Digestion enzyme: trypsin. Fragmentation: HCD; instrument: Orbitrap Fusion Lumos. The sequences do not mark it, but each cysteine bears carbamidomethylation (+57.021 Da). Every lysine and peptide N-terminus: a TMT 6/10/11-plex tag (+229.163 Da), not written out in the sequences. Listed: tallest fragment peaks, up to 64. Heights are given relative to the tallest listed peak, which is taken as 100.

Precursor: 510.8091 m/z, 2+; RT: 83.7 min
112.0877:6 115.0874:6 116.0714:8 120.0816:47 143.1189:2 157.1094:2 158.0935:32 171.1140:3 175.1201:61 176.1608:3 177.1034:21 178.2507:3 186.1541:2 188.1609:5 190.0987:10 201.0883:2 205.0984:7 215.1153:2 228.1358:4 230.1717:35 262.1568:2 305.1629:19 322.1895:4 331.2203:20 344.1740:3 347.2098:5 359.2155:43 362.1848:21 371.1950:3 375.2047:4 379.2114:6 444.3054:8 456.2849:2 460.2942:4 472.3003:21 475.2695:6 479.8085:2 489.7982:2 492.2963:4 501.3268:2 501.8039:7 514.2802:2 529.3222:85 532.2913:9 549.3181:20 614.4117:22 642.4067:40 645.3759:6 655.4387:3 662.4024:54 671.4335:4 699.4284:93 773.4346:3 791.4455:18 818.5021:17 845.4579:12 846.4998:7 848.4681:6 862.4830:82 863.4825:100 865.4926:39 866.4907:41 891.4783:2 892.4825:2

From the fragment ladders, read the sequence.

The precursor at m/z 510.8091 with charge 2+ has a neutral mass of 1019.604 Da.

y series, read from the C-terminus, beginning at water plus a proton (19.018):
y1 175.1201: +156.1023 = R
y2 322.1895: +147.0694 = F
y3 379.2114: +57.0219 = G
y4 492.2963: +113.0849 = L/I
y5 549.3181: +57.0218 = G
y6 662.4024: +113.0843 = L/I
Subtract the last y ion from the whole peptide (MH+): 358.21 = E with the terminal +229.16

The b-ion series, read from the N-terminus, with a start of 1.007 (one proton):
b1 359.2155: +358.2082 = E with the terminal +229.16
b2 472.3003: +113.0848 = L/I
b3 529.3222: +57.0219 = G
b4 642.4067: +113.0845 = L/I
b5 699.4284: +57.0217 = G
b6 846.4998: +147.0714 = F
The gap from the last b ion to the whole peptide (MH+, less water) is 156.10, which corresponds to R

The peptide that matches is ELGLGFR, with a calculated mass of 1019.597 Da. The ladders do not distinguish L from I.

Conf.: very strong, 99%
Explained peaks: 112.09: imm R-NH3 | 120.08: imm F | 143.12: int(LG-CO) | 157.11: y1-H2O | 158.09: y1-NH3 | 171.11: int(LG) | 175.12: y1 | 177.10: int(GF-CO) | 205.10: int(GF) | 228.14: int(GLG) | 230.17: cleaved tag | 305.16: y2-NH3 | 322.19: y2 | 331.22: a1 | 359.22: b1 | 362.18: y3-NH3 | 375.20: int(GLGF) | 379.21: y3 | 444.31: a2 | 472.30: b2 | 475.27: y4-NH3 | 492.30: y4 | 501.33: a3 | 501.80: precursor-H2O^2 | 529.32: b3 | 532.29: y5-NH3 | 549.32: y5 | 614.41: a4 | 642.41: b4 | 645.38: y6-NH3 | 662.40: y6 | 671.43: a5 | 699.43: b5 | 818.50: a6 | 846.50: b6